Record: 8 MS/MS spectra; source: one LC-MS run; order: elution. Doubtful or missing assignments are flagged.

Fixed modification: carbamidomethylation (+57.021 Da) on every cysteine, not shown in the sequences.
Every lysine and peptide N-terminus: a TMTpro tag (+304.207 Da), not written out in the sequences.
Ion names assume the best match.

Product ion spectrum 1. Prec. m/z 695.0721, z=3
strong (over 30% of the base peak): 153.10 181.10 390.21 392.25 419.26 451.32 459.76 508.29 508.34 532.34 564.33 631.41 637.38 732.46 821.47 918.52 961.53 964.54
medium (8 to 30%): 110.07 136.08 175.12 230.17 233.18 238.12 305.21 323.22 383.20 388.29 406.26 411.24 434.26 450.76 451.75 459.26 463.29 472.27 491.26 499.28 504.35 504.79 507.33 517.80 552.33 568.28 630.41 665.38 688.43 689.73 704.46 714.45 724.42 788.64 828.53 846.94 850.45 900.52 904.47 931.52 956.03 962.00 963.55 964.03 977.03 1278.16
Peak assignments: 451.32 is y1 +K, 508.34 is y2 +G, 900.52 is y6, 450.76 is y6 2+, 499.28 is y7 2+ +P, 419.26 is b1 +N, 532.34 is b2 +I, 631.41 is b3 +V, 732.46 is b4 +T, 714.45 is b4-H2O, 724.42 is b11-NH3 2+, 504.35 is a2, 704.46 is a4, 305.21 is intact tag
Assignment: NIVTPRTPPPSQ[Ammonia-loss]GK
How sure: 55%
Precursor neutral mass: 2082.194 Da

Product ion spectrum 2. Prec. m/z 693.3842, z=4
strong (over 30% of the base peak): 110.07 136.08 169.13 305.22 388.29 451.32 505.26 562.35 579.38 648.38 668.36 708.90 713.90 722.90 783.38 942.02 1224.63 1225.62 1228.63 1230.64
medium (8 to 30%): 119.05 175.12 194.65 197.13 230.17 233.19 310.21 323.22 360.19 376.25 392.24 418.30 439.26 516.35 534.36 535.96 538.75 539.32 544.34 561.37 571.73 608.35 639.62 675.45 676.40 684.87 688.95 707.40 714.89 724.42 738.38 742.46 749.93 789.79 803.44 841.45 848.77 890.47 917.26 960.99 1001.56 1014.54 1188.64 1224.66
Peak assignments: 451.32 is y1 +K, 562.35 is y2 +Q[Ammonia-loss], 376.25 is b1 +A, 539.32 is b2 +Y, 668.36 is b3 +E, 783.38 is b4 +D, 722.90 is b7 2+ +QTK, 942.02 is b11 2+, 544.34 is y2-H2O, 707.40 is y3-H2O, 713.90 is b7-H2O 2+, 1014.54 is b12-H2O 2+, 310.21 is int(PVL), 439.26 is int(PVLE), 505.26 is int(VLEY), 136.08 is imm Y, 305.22 is intact tag
Assignment: AYEDQTKPVLEYYQ[Ammonia-loss]K
How sure: 50%
Precursor neutral mass: 2769.508 Da

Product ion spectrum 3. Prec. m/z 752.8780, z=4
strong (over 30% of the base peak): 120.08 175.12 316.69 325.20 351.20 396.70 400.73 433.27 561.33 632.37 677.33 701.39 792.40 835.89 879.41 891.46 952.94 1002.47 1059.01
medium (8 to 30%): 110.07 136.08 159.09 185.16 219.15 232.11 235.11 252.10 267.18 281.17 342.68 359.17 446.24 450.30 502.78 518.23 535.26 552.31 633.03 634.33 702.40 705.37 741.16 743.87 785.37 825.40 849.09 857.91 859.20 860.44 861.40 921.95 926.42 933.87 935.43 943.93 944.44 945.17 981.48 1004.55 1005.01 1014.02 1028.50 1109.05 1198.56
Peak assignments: 175.12 is y1 +R, 535.26 is y4 +SSW, 634.33 is y5 +V, 705.37 is y6 +A, 981.48 is y8 +FE, 677.33 is y11 2+ +RES, 785.37 is y13 2+ +TD, 835.89 is y14 2+ +T, 879.41 is y15 2+ +S, 952.94 is y16 2+ +F, 1002.47 is y17 2+ +V, 1059.01 is y18 2+ +L, 433.27 is b2 +GA, 561.33 is b3 +Q, 632.37 is b4 +A, 792.40 is b5 +C, 891.46 is b6 +V, 1004.55 is b7 +L, 1014.02 is b16 2+, 518.23 is y4-NH3, 943.93 is y16-H2O 2+, 944.44 is y16-NH3 2+, 1005.01 is b16-H2O 2+, 120.08 is imm F, 159.09 is imm W
Assignment: GAQACVLVFSTTDRESFEAVSSWR at M+1
How sure: 99%
Formula: C125[13C]7H204N34[15N]2O42S | Backbone bonds with an ion: 16 of 23 | From protein: Ras-related protein Rab-23 (RAB23, Q9ULC3) | Location: 81-104 | Species: Homo sapiens | Precursor neutral mass: 3007.483 Da (M+1 peak)

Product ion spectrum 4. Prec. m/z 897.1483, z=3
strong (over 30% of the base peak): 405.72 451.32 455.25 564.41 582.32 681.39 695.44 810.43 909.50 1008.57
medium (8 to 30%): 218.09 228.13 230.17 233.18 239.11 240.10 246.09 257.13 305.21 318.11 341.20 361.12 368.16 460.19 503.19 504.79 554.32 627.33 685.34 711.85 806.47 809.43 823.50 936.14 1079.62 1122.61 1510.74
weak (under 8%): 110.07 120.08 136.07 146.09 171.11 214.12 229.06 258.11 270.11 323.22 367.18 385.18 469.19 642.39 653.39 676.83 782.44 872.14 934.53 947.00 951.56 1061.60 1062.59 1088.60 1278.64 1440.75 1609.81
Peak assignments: 451.32 is y1 +K, 564.41 is y2 +L, 695.44 is y3 +M, 823.50 is y4 +Q, 951.56 is y5 +Q, 1079.62 is y6 +Q, 582.32 is b3 +GGY, 681.39 is b4 +V, 810.43 is b5 +E, 909.50 is b6 +V, 1008.57 is b7 +V, 1122.61 is b8 +N, 1510.74 is b12, 1609.81 is b13 +V, 806.47 is y4-NH3, 934.53 is y5-NH3, 1062.59 is y6-NH3, 554.32 is a3, 171.11 is int(AV), 214.12 is int(VN), 218.09 is int(NM-CO), 228.13 is int(VQ), 246.09 is int(NM), 257.13 is int(QQ), 258.11 is int(DAA), 318.11 is int(MDA), 361.12 is int(NMD), 385.18 is int(QQQ), 460.19 is int(VNMD), 136.07 is imm Y, 305.21 is intact tag
Assignment: GGYVEVVNMDAAVQQQMLK at M+1
How sure: 99%
Formula: C105[13C]14H196N26[15N]4O35S2 | Backbone bonds with an ion: 13 of 18 | From protein: Alanine aminotransferase 1 (GPT, P24298) | Location: 324-342 | Species: Homo sapiens | Precursor neutral mass: 2688.423 Da (M+1 peak)

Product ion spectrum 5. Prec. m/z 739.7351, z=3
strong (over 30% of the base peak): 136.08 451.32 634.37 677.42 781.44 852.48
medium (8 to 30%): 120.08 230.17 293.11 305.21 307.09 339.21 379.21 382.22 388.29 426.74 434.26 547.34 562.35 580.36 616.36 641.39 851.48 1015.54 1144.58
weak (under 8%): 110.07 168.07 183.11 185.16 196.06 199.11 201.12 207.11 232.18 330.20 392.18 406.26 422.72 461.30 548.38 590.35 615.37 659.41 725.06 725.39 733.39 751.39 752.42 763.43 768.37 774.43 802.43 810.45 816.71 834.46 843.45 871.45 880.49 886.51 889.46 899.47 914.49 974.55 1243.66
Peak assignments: 451.32 is y1 +K, 580.36 is y2 +E, 677.42 is y3 +P, 339.21 is y3 2+, 774.43 is y4 +N[Ammonia-loss], 974.55 is y6 +LS, 434.26 is b1 +E, 547.34 is b2 +I, 634.37 is b3 +S, 781.44 is b4 +F, 852.48 is b5 +A, 1015.54 is b6 +Y, 1144.58 is b7 +E, 1243.66 is b8 +V, 562.35 is y2-H2O, 659.41 is y3-H2O, 330.20 is y3-H2O 2+, 379.21 is y4-NH3 2+, 843.45 is y5-H2O, 422.72 is y5-NH3 2+, 616.36 is b3-H2O, 763.43 is b4-H2O, 834.46 is b5-H2O, 406.26 is a1, 183.11 is int(IS-H2O), 201.12 is int(IS), 293.11 is int(YE), 392.18 is int(YEV), 120.08 is imm F, 136.08 is imm Y, 305.21 is intact tag
Assignment: EISFAYEVLSN[Ammonia-loss]PEK
How sure: 75%
Precursor neutral mass: 2216.183 Da

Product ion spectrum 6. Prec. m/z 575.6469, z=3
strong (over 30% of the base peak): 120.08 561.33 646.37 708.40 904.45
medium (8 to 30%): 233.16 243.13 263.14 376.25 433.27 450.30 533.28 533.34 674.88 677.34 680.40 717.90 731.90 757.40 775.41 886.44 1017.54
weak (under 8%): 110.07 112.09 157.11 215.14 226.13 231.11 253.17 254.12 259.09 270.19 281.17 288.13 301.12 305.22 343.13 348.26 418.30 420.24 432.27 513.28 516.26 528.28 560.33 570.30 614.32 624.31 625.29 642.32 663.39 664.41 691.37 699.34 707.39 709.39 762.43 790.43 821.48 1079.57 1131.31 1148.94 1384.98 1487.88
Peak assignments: 263.14 is y2 +PF, 533.28 is y4 +RN, 646.37 is y5 +L, 775.41 is y6 +E, 904.45 is y7 +E, 1017.54 is y8 +L, 376.25 is b1 +A, 433.27 is b2 +G, 561.33 is b3 +Q, 708.40 is b4 +F, 821.48 is b5 +L, 1079.57 is b7 +EE, 674.88 is b9 2+ +LR, 731.90 is b10 2+ +N, 516.26 is y4-NH3, 757.40 is y6-H2O, 886.44 is y7-H2O, 691.37 is b4-NH3, 348.26 is a1, 533.34 is a3, 680.40 is a4, 215.14 is int(LE-CO), 243.13 is int(LE), 259.09 is int(EE), 270.19 is int(LR), 513.28 is int(ELRN), 528.28 is int(EELR), 112.09 is imm R-NH3, 120.08 is imm F, 305.22 is intact tag
Assignment: AGQFLEELRNPF
How sure: 99%
Formula: C73[13C]7H122N18[15N]2O22 | Backbone bonds with an ion: 10 of 11 | From protein: Myelin-oligodendrocyte glycoprotein (MOG, Q16653) | Location: 236-247 | Species: Homo sapiens | Precursor neutral mass: 1723.919 Da

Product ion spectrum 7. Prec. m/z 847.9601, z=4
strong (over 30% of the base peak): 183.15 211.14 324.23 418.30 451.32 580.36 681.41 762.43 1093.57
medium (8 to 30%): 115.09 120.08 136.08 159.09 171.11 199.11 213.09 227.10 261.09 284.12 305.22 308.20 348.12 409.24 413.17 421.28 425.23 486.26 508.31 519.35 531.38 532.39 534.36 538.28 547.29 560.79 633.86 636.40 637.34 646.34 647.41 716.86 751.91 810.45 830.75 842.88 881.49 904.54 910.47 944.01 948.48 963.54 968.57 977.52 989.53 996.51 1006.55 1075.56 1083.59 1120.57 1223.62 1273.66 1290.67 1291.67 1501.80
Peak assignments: 451.32 is y1 +K, 580.36 is y2 +E, 681.41 is y3 +T, 810.45 is y4 +E, 881.49 is y5 +A, 996.51 is y6 +D, 1093.57 is y7 +P, 547.29 is y7 2+, 1291.67 is y9 +PT, 646.34 is y9 2+, 1501.80 is y11 +PL, 418.30 is b1 +L, 519.35 is b2 +T, 1006.55 is b6, 944.01 is b14 2+, 1075.56 is y7-H2O, 538.28 is y7-H2O 2+, 1273.66 is y9-H2O, 637.34 is y9-H2O 2+, 989.53 is b6-NH3, 1120.57 is b7-NH3, 560.79 is b7-NH3 2+, 716.86 is b10-H2O 2+, 171.11 is int(PT-CO), 183.15 is int(PI-CO), 199.11 is int(PT), 211.14 is int(PI), 213.09 is int(PD), 261.09 is int(ME), 284.12 is int(PDA), 308.20 is int(PIP), 324.23 is int(IPI), 348.12 is int(MES), 409.24 is int(PLPT), 413.17 is int(PDAE), 421.28 is int(PIPI), 534.36 is int(PIPIL), 305.22 is intact tag
Assignment: LTQ[Deamidated]DSRMESPIPILPLPTPDAETEK at M+1
How sure: 70%
Competing matches: LTQDSRMESPIPILPLPTPDAETEK at M+2, 20%
Either deamidation, or the instrument picked a heavier isotope.
From protein: Septin-5 (SEPTIN5, Q99719) | Location: 319-343 | Species: Homo sapiens | Precursor neutral mass: 3387.811 Da (M+1 peak)

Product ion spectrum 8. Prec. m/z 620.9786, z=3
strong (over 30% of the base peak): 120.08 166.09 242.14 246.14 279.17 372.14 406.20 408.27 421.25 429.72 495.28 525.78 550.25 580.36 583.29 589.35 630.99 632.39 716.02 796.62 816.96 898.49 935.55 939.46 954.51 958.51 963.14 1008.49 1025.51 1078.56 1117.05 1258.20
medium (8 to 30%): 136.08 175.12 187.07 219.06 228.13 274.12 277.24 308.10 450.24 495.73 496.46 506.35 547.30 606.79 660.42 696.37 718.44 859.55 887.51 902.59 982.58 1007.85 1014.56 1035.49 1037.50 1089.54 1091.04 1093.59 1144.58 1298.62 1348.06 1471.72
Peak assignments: 166.09 is y1 +F, 279.17 is y2 +L, 583.29 is b2 +M[Oxidation]M, 696.37 is b3 +L, 939.46 is b5 +DQ, 1035.49 is b6-CH4SO, 120.08 is imm F
Assignment: M[Oxidation]MLDQCLELQLF
How sure: 35%
Competing matches: MM[Oxidation]LDQCLELQLF, 35%
Same sequence; the site is what is uncertain.
Precursor neutral mass: 1859.914 Da

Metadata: This one is from Homo sapiens. Post-mortem spinal cord tissue from C9orf72 ALS patients treated with the antisense oligonucleotide BIIB078, untreated C9orf72 ALS cases and controls was profiled by global proteomics to assess target engagement and proteome changes. Samples were TMT-multiplexed in two batches, each fractionated offline by high-pH reversed-phase chromatography. The protease here was trypsin. Instrument and fragmentation method: Orbitrap Astral, HCD.